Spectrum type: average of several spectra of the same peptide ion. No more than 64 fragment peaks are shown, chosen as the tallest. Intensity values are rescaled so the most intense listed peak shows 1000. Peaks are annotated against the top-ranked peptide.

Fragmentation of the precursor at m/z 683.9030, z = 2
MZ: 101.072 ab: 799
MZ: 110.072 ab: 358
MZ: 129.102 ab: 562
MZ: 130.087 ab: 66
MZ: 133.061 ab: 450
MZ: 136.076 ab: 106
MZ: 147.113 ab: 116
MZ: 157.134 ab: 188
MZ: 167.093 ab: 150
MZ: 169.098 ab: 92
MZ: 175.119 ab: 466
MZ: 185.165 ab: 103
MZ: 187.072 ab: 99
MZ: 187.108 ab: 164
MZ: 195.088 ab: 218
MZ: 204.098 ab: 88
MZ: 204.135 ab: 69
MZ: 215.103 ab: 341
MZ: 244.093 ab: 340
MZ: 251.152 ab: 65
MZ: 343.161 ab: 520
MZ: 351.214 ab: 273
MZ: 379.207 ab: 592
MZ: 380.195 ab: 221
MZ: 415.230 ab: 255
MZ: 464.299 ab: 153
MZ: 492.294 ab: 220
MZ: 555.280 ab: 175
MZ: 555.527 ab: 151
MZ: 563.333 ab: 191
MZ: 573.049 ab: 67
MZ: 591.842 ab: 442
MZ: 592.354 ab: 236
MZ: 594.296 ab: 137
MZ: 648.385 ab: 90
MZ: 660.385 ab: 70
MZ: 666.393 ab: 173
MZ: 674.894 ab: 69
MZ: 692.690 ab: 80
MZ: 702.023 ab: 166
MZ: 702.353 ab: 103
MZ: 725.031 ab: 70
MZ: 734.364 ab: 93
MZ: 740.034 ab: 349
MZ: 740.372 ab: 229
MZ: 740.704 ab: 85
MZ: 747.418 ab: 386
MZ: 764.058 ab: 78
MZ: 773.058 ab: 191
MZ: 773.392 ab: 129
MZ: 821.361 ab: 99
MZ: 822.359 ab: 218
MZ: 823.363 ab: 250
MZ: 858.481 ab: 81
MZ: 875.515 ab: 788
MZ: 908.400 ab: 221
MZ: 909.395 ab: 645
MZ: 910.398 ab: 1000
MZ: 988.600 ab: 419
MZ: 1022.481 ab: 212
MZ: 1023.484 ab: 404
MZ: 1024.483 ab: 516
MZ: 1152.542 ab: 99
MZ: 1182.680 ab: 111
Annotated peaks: y(1) +R = 175.119; y(5) = 660.385; y(6) +S = 747.418; y(7) +K = 875.515; y(8) +I = 988.600; y(9)^2 +H = 563.333; y(10) +G = 1182.680; y(10)^2 = 591.842; y(11)^2 +I = 648.385; b(4) = 379.207; b(5) +I = 492.294; y(7)-NH3 = 858.481; a(2) = 157.134; a(4) = 351.214; a(5) = 464.299; p-H2O^2 = 674.894; immonium Q = 101.072; immonium H = 110.072; y(10)^2 13C = 592.354
Possible peptides:
1) AIGHIKSMLLQR (prob. 0.99)
Modifications: none
Chemical formula: C60H107N19O15S
Share of listed intensity explained: 37%
Backbone bonds with an ion: 8 of 11
Protein: Succinate dehydrogenase iron-sulfur subunit (sdhB, P07014)

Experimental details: Biological source: Escherichia coli. The technique used to fragment the peptides was HCD.